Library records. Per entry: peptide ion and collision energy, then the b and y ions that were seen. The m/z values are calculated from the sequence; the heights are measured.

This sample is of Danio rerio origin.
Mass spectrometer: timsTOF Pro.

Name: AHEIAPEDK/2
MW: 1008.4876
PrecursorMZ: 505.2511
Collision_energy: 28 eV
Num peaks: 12
209.1033 37 b2
262.1397 88 y2
338.1459 76 b3
391.1823 18 y3
451.2299 99 b4
488.2351 100 y4
522.2671 17 b5
559.2722 73 y5
619.3198 21 b6
672.3563 21 y6
748.3624 19 b7
801.3989 59 y7

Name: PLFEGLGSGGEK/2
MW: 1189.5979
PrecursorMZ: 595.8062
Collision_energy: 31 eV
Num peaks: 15
211.1441 38 b2
276.1554 43 y2
358.2125 59 b3
390.1983 62 y4
477.2303 84 y5
487.2551 100 b4
534.2518 91 y6
544.2766 50 b5
647.3359 34 y7
657.3607 61 b6
704.3574 88 y8
833.4000 11 y9
980.4683 48 y10
1044.4996 11 b11
1093.5524 29 y11

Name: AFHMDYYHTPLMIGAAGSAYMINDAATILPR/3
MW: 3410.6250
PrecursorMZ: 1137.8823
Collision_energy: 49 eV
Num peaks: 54
272.1717 64 y2
300.1974 18 y5++
356.1717 25 b3
385.2558 100 y3
487.2122 11 b4
498.3398 16 y4
533.2160 16 b8++
542.3115 17 y10++
583.7398 14 b9++
599.3875 26 y5
602.2391 11 b5
607.8317 18 y11++
632.2662 7 b10++
670.4246 23 y6
688.8082 30 b11++
689.3634 13 y12++
741.4617 9 y7
754.3285 39 b12++
765.3025 12 b6
768.3979 10 y14++
796.9087 6 y15++
810.8705 18 b13++
832.4272 10 y16++
839.3812 35 b14++
856.4887 15 y8
867.9458 6 y17++
874.8998 26 b15++
896.4565 17 y18++
910.4184 37 b16++
928.3658 9 b7
938.9291 11 b17++
952.9986 13 y19++
970.5316 14 y9
982.4451 17 b18++
1017.9637 21 b19++
1018.5188 3 y20++
1065.4247 13 b8
1083.6157 30 y10
1099.4954 16 b20++
1123.5873 16 y22++
1165.0156 10 b21++
1166.4724 28 b9
1174.1111 12 y23++
1214.6561 12 y11
1221.5576 28 b22++
1278.5791 8 b23++
1336.0925 8 b24++
1371.6111 12 b25++
1376.6093 8 b11
1377.7195 11 y12
1405.7039 11 y26++
1407.1296 13 b26++
1514.1956 12 b28++
1592.8101 3 y15